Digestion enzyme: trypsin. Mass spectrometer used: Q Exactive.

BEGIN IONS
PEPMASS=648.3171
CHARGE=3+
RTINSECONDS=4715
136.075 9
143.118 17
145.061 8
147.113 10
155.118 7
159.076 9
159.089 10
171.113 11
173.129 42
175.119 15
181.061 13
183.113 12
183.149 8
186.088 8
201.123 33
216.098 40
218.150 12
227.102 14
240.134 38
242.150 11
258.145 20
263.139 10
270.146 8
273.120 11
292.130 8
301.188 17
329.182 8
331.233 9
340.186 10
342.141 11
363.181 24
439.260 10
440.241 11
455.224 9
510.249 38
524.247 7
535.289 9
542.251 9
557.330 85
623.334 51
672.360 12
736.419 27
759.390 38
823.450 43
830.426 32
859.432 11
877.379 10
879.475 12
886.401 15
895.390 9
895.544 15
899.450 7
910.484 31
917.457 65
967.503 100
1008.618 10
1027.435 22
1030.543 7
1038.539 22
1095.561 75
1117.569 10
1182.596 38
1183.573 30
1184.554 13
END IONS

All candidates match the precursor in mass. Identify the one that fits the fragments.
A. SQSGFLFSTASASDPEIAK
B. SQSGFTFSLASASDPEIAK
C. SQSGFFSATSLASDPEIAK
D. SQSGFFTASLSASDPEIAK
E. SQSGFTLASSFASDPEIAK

The answer is D. b and y ions matched to peaks: 10 for A, 10 for B, 10 for C, 12 for D and 9 for E.

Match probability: 99%
Peak identities: y1 = 147.113 | y2-NH3 = 201.123 | b2 = 216.098 | y2 = 218.150 | internal QSG = 273.120 | internal SGF = 292.130 | y3 = 331.233 | internal PEI = 340.186 | b4-H2O = 342.141 | y5 = 557.330 | y6 = 672.360 | y7 = 759.390 | y8 = 830.426 | b9-H2O = 895.390 | y9-H2O = 899.450 | y9 = 917.457 | y10 = 1030.543 | y11 = 1117.569 | b12 = 1184.554